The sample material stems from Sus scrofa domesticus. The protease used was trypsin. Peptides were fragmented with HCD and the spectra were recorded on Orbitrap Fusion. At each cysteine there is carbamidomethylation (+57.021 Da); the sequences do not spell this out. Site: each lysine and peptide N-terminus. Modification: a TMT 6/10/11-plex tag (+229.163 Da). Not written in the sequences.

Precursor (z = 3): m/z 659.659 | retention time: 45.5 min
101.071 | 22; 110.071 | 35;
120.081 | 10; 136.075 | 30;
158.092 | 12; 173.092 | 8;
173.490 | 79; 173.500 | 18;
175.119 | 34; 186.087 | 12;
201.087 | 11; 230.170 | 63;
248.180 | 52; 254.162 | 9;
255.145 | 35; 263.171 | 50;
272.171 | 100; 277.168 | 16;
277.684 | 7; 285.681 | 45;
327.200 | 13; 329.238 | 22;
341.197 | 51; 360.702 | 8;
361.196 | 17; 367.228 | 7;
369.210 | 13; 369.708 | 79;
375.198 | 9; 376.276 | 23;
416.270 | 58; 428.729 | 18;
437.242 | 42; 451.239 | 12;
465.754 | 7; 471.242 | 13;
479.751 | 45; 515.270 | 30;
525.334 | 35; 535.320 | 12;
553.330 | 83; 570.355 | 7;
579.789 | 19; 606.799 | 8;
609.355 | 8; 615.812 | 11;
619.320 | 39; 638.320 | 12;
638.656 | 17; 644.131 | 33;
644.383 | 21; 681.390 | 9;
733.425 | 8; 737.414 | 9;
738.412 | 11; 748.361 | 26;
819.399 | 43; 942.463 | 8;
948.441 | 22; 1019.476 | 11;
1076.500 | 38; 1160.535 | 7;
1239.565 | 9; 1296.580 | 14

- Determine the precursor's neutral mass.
  M = (m/z − 1.00728) × 3 = 1975.955 Da.

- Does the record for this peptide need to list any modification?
  No modifications to list.

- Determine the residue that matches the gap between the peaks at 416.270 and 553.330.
  Measured gap 137.060 versus residue mass 137.059: a match to histidine (H).

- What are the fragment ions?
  {"y(1)": 175.119, "y(2)": 272.171, "y(5)": 619.320, "y(6)": 748.361, "y(7)": 819.399, "y(8)": 948.441, "y(9)": 1019.476, "y(10)": 1076.500, "y(11)": 1239.565, "y(12)": 1296.580, "b(1)": 329.238, "b(2)": 416.270, "b(3)": 553.330, "b(3)++": 277.168, "b(4)": 681.390, "b(4)++": 341.197, "b(5)": 738.412, "b(5)++": 369.708, "b(6)++": 451.239, "b(7)++": 479.751, "b(8)++": 515.270, "b(9)++": 579.789, "y(1)-NH3": 158.092, "y(2)-H2O": 254.162, "y(2)-NH3": 255.145, "b(3)-H2O": 535.320, "b(5)-H2O++": 360.702, "b(5)-NH3++": 361.196, "b(7)-NH3++": 471.242, "b(10)-NH3++": 606.799, "a(3)": 525.334, "int. AE-CO": 173.092, "int. QG": 186.087, "int. AE": 201.087, "imm(Q)": 101.071, "imm(H)": 110.071, "imm(F)": 120.081, "imm(Y)": 136.075, "tag ion": 230.170}

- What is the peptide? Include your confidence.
  VSHQGYGAEAEFAEPR
P(correct): 99%
Close rivals: none close

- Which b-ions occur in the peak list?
  b1, b2, b3, b4, b5, b6, b7, b8 and b9.

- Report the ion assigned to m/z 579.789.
  mz=579.789; ion=b(9)++; description=the first 9 residues (VSHQGYGAE), charge 2+

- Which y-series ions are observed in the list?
  y1, y2, y5, y6, y7, y8, y9, y10, y11 and y12.

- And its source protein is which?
  LDL receptor related protein associated protein 1 (A0A8D0T9E3), residues 240 to 255 (shared; other genes: 10).